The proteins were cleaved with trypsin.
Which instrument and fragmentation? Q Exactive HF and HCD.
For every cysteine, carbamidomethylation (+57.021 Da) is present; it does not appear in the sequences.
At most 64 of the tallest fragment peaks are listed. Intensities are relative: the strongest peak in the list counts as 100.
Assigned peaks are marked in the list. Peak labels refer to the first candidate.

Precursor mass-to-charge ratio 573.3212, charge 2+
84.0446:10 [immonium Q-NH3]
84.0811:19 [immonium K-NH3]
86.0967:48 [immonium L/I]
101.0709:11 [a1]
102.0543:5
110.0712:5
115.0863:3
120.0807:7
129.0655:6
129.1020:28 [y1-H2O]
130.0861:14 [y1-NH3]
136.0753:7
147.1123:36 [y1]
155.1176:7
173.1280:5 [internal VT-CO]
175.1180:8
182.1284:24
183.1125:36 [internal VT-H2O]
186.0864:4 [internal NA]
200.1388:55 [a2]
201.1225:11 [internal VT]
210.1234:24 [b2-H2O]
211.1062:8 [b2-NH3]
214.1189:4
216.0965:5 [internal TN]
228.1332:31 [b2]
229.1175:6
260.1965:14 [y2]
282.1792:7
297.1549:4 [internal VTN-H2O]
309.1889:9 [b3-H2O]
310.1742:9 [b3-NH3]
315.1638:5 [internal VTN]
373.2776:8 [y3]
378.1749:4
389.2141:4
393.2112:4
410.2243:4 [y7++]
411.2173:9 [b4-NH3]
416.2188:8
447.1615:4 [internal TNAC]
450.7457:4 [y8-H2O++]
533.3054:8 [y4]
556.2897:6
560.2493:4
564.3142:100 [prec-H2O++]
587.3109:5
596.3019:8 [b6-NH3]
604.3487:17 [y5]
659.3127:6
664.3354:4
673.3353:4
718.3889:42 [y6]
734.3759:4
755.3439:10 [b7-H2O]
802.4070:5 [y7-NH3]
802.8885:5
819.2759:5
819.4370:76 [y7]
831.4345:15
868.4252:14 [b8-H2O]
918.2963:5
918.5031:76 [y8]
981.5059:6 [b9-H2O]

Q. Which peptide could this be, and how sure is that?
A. QVVTNACLIK
Est. probability: 0.99